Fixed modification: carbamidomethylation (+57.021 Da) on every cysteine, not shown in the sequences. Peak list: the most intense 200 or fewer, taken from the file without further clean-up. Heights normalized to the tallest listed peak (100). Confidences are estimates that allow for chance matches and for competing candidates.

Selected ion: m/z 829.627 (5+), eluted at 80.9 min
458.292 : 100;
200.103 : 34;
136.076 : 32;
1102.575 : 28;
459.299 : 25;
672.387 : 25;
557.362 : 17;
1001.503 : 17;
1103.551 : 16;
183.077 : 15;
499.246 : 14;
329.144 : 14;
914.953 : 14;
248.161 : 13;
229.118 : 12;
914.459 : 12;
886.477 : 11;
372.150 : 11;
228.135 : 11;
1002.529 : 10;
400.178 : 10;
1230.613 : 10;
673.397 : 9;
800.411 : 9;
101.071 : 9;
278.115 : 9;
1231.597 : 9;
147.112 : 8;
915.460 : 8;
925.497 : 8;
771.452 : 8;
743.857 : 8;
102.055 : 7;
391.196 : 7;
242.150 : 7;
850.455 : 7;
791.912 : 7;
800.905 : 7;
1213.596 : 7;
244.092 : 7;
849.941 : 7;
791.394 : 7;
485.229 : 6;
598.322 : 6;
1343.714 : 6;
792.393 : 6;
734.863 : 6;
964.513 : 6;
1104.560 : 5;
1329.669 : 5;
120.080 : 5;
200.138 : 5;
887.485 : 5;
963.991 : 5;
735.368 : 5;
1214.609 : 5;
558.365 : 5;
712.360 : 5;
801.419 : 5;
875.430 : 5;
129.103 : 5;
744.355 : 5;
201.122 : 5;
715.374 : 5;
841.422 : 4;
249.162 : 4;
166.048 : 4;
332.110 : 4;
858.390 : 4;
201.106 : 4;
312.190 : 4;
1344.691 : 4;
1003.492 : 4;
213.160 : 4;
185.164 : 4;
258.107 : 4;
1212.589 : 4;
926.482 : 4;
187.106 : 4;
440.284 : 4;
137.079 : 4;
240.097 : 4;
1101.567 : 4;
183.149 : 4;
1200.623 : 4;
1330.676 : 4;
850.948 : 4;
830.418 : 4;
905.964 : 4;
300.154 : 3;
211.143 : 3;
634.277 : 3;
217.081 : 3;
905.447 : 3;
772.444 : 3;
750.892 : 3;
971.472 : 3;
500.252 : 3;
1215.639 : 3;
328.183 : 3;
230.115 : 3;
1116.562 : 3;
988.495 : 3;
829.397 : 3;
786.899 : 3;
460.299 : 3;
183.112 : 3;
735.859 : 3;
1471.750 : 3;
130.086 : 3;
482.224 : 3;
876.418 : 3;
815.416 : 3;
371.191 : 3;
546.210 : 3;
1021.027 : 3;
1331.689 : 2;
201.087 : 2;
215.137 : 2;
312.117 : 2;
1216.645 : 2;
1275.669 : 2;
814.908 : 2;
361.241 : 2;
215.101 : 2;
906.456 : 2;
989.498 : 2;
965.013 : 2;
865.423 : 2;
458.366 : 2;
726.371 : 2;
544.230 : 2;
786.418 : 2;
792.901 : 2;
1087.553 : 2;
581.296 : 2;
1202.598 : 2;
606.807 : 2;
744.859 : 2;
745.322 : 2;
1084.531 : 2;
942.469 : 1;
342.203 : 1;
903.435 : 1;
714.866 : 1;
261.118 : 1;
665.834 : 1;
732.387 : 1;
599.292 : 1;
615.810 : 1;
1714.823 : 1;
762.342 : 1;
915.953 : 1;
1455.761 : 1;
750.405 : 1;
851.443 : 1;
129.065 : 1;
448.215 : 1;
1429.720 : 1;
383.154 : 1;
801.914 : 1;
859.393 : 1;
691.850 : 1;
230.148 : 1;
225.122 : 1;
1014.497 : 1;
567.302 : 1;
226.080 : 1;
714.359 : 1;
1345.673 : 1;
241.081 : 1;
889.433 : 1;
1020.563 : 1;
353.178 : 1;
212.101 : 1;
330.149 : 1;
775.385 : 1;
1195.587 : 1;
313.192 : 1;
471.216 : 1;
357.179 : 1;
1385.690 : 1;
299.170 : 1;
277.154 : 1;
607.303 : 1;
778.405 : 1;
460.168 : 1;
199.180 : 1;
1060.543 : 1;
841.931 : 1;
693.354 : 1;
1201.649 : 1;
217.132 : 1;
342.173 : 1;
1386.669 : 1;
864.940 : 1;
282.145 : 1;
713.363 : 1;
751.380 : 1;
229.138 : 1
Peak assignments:
  101.071 Q immonium
  102.055 E immonium
  120.080 F immonium
  129.103 y1-H2O
  130.086 y1-NH3
  136.076 Y immonium
  137.079 Y immonium M+1
  147.112 y1
  183.077 b2-NH3
  183.149 int(PL-CO)
  185.164 int(LV-CO)
  187.106 int(DV-CO)
  200.103 b2
  200.138 int(NI-CO)
  201.087 int(EA)
  201.106 b2 M+1
  201.122 int(VE-CO)
  211.143 int(PL)
  213.160 int(LV)
  215.101 int(DV)
  215.137 int(TL)
  217.081 int(SE)
  226.080 int(NE-H2O)
  228.135 int(NI)
  229.118 int(VE)
  229.138 int(NI) M+1
  230.148 y2-H2O
  240.097 int(QE-H2O)
  242.150 int(QL)
  244.092 int(NE)
  248.161 y2
  258.107 int(QE)
  277.154 int(LY)
  282.145 int(EAV-H2O)
  300.154 int(EAV)
  312.117 b3-NH3
  312.190 int(PLT)
  313.192 int(PLT) M+1
  328.183 y6-NH3²⁺
  329.144 b3
  330.149 b3 M+1
  342.173 int(NIN)
  342.203 int(LVE)
  353.178 int(EQL-H2O)
  361.241 y3
  371.191 int(EQL)
  372.150 int(NEQ)
  383.154 b4-NH3
  391.196 int(LYN)
  400.178 b4
  440.284 y4-H2O
  458.292 y4
  459.299 y4 M+1
  460.299 y4 M+2
  471.216 int(NINE)
  482.224 b5-NH3
  485.229 int(INEQ)
  499.246 b5
  500.252 b5 M+1
  557.362 y5
  558.365 y5 M+1
  581.296 b6-NH3
  598.322 b6
  606.807 y11-H2O²⁺
  607.303 y11-H2O²⁺ M+1
  615.810 y11²⁺
  672.387 y6
  712.360 b7
  713.363 b7 M+1
  734.863 b14-H2O²⁺
  735.368 b14-H2O²⁺ M+1
  743.857 b14²⁺
  744.355 b14²⁺ M+1
  744.859 b14²⁺ M+2
  751.380 b8-H2O
  771.452 y7
  791.394 b15-H2O²⁺
  791.912 b15-NH3²⁺
  800.411 b15²⁺
  815.416 y36⁵⁺
  841.422 b16-NH3²⁺
  849.941 b16²⁺
  886.477 y8
  887.485 y8 M+1
  905.447 b17-H2O²⁺
  905.964 b17-NH3²⁺
  914.459 b17²⁺
  914.953 b17²⁺ M+1
  915.460 b17²⁺ M+2
  925.497 b9
  963.991 b18²⁺
  971.472 y17²⁺
  1001.503 y9
  1084.531 y10-H2O
  1102.575 y10
  1212.589 y11-H2O
  1213.596 y11-NH3
  1214.609 y11-NH3 M+1
  1215.639 b22²⁺
  1230.613 y11
  1329.669 y23²⁺
  1343.714 y12
  1385.690 b13
  1471.750 y13
  1714.823 y15
Suggested sequence: AQEAVVNGRPFSETLVEVLYNINEQLQTDDVDVPLTK - firm
Modified residues: none; Theoretical neutral mass: 4143.1012 Da; Order not shown by the fragments: G8-R9, P10-E13, L19-Y20, N21-I22, N23-E24

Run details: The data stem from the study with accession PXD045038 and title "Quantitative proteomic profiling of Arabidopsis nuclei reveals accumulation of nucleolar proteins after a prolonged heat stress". The sample derives from Arabidopsis thaliana. The study asks how heat stress changes the nuclear proteome of Arabidopsis seedlings. Nuclei were isolated from 15-day-old Col-0 seedlings at 22 °C, after 37 °C for 4 h or 24 h, and after 24 h recovery at 22 °C, with three biological replicates each, and analysed by label-free quantification. Recorded for this sample: strain: Col-0; material: seedling nuclei; time: 15-day-old seedlings; medium: MS medium with 1% sucrose; extract: nuclear protein extract. For digestion, trypsin was used. These spectra were measured on Q Exactive Plus.